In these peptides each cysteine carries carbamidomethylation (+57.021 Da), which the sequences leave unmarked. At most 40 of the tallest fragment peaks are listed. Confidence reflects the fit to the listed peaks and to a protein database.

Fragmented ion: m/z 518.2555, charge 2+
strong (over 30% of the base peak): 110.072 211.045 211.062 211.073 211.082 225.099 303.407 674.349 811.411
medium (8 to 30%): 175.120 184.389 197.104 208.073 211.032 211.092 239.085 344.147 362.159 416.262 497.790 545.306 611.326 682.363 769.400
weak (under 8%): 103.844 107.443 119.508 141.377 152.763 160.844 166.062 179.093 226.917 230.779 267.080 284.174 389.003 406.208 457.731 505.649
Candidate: SHHEELQR
Estimated confidence: firm, 99%
Mods: none
Formula: C42H66N16O15
Calculated mass: 1034.4894 Da
Mass error: +6.8 ppm
Matched intensity: 41%
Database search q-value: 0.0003
Neutral mass: 1034.496 Da
Order not fixed by the main ion series: S1-H2, L6-Q7
Peak assignments:
110.072 → imm(H)
175.120 → y1
197.104 → a2
225.099 → b2
344.147 → b3-H2O
362.159 → b3
406.208 → y6^2
416.262 → y3
545.306 → y4
674.349 → y5
811.411 → y6

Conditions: Organism of origin: Drosophila melanogaster. The protease used was trypsin. Dissociation method: HCD.